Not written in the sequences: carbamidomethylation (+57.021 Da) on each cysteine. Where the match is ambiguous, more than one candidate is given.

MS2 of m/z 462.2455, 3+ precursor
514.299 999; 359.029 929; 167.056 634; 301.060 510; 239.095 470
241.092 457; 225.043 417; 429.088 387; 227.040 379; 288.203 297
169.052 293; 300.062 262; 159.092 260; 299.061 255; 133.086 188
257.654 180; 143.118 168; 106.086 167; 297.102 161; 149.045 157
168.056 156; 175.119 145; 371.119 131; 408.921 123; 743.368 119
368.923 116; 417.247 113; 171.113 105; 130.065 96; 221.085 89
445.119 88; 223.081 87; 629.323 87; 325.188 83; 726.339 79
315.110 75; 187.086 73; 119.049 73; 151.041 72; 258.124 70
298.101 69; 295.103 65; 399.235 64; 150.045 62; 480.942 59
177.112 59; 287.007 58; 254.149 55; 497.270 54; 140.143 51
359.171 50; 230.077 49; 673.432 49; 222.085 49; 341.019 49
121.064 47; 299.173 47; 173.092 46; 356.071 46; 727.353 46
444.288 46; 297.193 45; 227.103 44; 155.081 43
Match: VATAWLNDPEIR
P(correct): 0.99
Formula: C62H97N17O19 | Calculated mass: 1383.7147 Da | Measured neutral mass: 1383.715 Da
Marked peaks:
514.299 999 <y4>; 359.029 929 <n/a>; 167.056 634 <n/a>; 301.060 510 <n/a>; 239.095 470 <n/a>
241.092 457 <n/a>; 225.043 417 <n/a>; 429.088 387 <n/a>; 227.040 379 <n/a>; 288.203 297 <y2>
169.052 293 <n/a>; 300.062 262 <n/a>; 159.092 260 <W immonium>; 299.061 255 <n/a>; 133.086 188 <n/a>
257.654 180 <y4(2+)>; 143.118 168 <a2>; 106.086 167 <n/a>; 297.102 161 <n/a>; 149.045 157 <n/a>
168.056 156 <n/a>; 175.119 145 <y1>; 371.119 131 <n/a>; 408.921 123 <n/a>; 743.368 119 <y6>
368.923 116 <n/a>; 417.247 113 <y3>; 171.113 105 <b2>; 130.065 96 <n/a>; 221.085 89 <n/a>
445.119 88 <n/a>; 223.081 87 <n/a>; 629.323 87 <y5>; 325.188 83 <b4-H2O>; 726.339 79 <y6-NH3>
315.110 75 <n/a>; 187.086 73 <n/a>; 119.049 73 <n/a>; 151.041 72 <n/a>; 258.124 70 <n/a>
298.101 69 <n/a>; 295.103 65 <n/a>; 399.235 64 <y3-H2O>; 150.045 62 <n/a>; 480.942 59 <n/a>
177.112 59 <n/a>; 287.007 58 <n/a>; 254.149 55 <b3-H2O>; 497.270 54 <y4-NH3>; 140.143 51 <n/a>
359.171 50 <internal TAW>; 230.077 49 <n/a>; 673.432 49 <n/a>; 222.085 49 <n/a>; 341.019 49 <n/a>
121.064 47 <n/a>; 299.173 47 <n/a>; 173.092 46 <n/a>; 356.071 46 <n/a>; 727.353 46 <n/a>
444.288 46 <n/a>; 297.193 45 <n/a>; 227.103 44 <n/a>; 155.081 43 <n/a>

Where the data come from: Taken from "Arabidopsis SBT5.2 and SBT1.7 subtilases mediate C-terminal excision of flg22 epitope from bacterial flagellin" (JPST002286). The sample: organism: Arabidopsis thaliana; strain: Columbia; material: native 2D gel piece of submerged culture medium; genotype: wild type; medium: B5 liquid medium with 1% sucrose; extract: in-gel Lys-C/trypsin digest. The digestion used trypsin. The fragmentation method was HCD, and the measurements were made on Q Exactive.